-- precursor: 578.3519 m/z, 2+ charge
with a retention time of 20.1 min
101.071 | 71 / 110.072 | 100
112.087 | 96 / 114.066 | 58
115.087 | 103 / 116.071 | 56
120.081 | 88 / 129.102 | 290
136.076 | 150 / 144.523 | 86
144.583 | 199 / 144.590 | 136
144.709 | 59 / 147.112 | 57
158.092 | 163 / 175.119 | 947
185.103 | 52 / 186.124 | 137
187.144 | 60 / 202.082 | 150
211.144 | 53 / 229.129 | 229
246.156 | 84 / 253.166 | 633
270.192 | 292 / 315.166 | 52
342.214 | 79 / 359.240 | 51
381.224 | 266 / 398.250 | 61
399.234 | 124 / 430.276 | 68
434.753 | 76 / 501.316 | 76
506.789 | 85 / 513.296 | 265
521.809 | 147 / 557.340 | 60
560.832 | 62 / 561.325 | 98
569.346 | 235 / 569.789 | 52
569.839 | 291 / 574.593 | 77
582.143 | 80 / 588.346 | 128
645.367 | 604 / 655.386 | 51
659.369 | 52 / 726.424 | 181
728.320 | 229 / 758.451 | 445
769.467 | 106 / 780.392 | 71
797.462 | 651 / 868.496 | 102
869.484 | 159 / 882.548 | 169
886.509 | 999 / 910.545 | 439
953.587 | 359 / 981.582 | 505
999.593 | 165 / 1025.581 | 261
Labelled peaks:
* 175.119 = y1 +R
* 246.156 = y2 +A
* 359.240 = y3 +L
* 430.276 = y4 +A
* 501.316 = y5 +A
* 588.346 = y6 +S
* 645.367 = y7 +G
* 758.451 = y8 +L
* 886.509 = y9 +Q
* 521.809 = y10^2+ +R
* 270.192 = b2 +IR
* 398.250 = b3 +Q
* 655.386 = b6 +LGS
* 726.424 = b7 +A
* 797.462 = b8 +A
* 399.234 = b8^2+
* 910.545 = b9 +L
* 981.582 = b10 +A
* 158.092 = y1-NH3
* 229.129 = y2-NH3
* 342.214 = y3-NH3
* 868.496 = y9-H2O
* 869.484 = y9-NH3
* 434.753 = y9-H2O^2+
* 1025.581 = y10-NH3
* 513.296 = y10-NH3^2+
* 253.166 = b2-NH3
* 381.224 = b3-NH3
* 769.467 = a8
* 882.548 = a9
* 953.587 = a10
* 569.346 = precursor-H2O^2+
* 569.839 = precursor-NH3^2+
* 101.071 = imm Q
* 112.087 = imm R-NH3
Hits:
* IRQLGSAALAR: 99%
PTMs: none | Monoisotopic mass: 1154.6884 Da | Precursor error: +0.7 ppm | Explained intensity: 76% | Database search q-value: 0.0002 | Measured neutral mass: 1154.689 Da | Order not fixed by the main ion series: none

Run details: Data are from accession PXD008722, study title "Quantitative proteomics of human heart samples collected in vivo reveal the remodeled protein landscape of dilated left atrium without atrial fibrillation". The biological material was derived from Homo sapiens. Experimental condition: material: right atrium biopsy; clinical group: mitral valve regurgitation; fraction: 1. For digestion, trypsin was used. The instrument was Q Exactive, and the fragmentation method was HCD.